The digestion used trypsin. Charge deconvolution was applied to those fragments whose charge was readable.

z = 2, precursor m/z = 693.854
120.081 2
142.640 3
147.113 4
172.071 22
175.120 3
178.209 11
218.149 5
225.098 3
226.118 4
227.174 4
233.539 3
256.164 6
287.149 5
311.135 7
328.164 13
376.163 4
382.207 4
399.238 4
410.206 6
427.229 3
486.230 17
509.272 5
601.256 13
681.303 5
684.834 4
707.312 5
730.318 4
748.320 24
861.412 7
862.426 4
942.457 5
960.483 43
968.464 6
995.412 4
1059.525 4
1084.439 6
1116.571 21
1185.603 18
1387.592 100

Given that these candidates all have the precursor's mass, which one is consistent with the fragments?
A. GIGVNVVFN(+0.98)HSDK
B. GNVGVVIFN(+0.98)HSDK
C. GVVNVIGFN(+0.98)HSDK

The peptide is GNVGVVIFN(+0.98)HSDK (B).

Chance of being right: 0.98
Matched peaks: 147.11 y1 | 486.23 y4 | 601.26 y5 | 748.32 y6 | 861.41 y7 | 960.48 y8 | 1116.57 y10 | 172.07 b2 | 328.16 b4 | 427.23 b5 | 730.32 y6-18 | 942.46 y8-18 | 311.14 b4-17 | 410.21 b5-17 | 509.27 b6-17 | 399.24 a5 | 225.10 int(HS) | 256.16 int(VGV) | 120.08 F immonium